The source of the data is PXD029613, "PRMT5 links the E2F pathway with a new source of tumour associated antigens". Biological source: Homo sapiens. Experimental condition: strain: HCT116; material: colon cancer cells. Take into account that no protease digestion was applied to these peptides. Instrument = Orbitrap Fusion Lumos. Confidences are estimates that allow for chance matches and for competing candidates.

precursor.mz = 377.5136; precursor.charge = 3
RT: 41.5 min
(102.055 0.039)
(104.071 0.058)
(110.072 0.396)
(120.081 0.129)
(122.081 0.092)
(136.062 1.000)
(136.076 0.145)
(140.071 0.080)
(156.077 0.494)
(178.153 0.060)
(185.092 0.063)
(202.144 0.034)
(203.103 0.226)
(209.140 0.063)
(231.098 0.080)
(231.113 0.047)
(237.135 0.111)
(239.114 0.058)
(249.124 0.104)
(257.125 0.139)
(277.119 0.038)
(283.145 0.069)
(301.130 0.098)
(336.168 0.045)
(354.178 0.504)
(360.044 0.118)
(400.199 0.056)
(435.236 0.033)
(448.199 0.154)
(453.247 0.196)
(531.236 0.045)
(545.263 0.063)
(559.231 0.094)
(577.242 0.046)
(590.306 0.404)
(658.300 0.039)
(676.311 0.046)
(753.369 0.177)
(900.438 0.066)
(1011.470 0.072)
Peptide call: TEFYHVPTH
Certainty: confident, 99%
Close rivals: -
Formula: C53H71N13O15 | Calculated mass: 1129.5193 Da | Explained intensity: 67% | Protein: PDZ and LIM domain protein 5 (PDLIM5, Q96HC4) | Protein positions: 248-256 | Neutral mass: 1129.519 Da | Residues whose order the peaks leave open: T1-E2
Fragment matches:
156.077	y1
257.125	y2
354.178	y3
453.247	y4
590.306	y5
753.369	y6
900.438	y7
231.098	b2
239.114	y2-H2O
336.168	y3-H2O
435.236	y4-H2O
1011.470	y8-H2O
203.103	a2
209.140	internal HV-CO
237.135	internal HV
249.124	internal EF-CO
277.119	internal EF
301.130	internal YH
400.199	internal YHV
448.199	internal FYH
577.242	internal EFYH
102.055	imm. E
110.072	imm. H
120.081	imm. F
136.076	imm. Y